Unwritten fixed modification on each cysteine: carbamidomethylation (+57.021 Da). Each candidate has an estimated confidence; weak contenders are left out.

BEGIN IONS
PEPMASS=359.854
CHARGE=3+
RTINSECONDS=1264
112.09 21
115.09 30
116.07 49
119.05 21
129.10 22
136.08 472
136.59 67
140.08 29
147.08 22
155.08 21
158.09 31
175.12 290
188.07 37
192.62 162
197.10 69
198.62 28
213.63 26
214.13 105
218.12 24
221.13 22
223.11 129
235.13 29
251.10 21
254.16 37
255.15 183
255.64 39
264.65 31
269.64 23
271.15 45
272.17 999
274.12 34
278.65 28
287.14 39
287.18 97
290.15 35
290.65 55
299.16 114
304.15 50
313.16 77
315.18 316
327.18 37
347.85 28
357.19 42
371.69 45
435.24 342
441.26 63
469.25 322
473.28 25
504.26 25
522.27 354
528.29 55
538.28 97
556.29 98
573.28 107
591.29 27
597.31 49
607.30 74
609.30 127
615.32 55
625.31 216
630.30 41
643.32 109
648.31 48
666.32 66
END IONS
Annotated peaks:
175.12  y1 +R
272.17  y2 +P
136.59  y2++
435.24  y3 +Y
218.12  y3++
522.27  y4 +S
609.30  y5 +S
666.32  y6 +G
214.13  b2 +GR
315.18  b3 +T
158.09  b3++
469.25  b5 +PG
235.13  b5++
556.29  b6 +S
278.65  b6++
643.32  b7 +S
254.16  y2-H2O
255.15  y2-NH3
504.26  y4-H2O
591.29  y5-H2O
648.31  y6-H2O
197.10  b2-NH3
538.28  b6-H2O
269.64  b6-H2O++
625.31  b7-H2O
313.16  b7-H2O++
287.18  a3
441.26  a5
528.29  a6
615.32  a7
155.08  int PG
223.11  int SY-CO
251.10  int SY
112.09  imm. R-NH3
136.08  imm. Y
First choice: GRTPGSSYPR (99%)
Modifications: none
Intensity explained: 79%
Source protein: E3 ubiquitin-protein ligase RNF25 (RNF25, Q96BH1)
Position in protein: 425-434
Taxon: Homo sapiens
Neutral mass: 1076.540 Da
Stretches of unproven order: G1-R2

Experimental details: Taxon: Homo sapiens. The digest was prepared with trypsin. Dissociation method: HCD.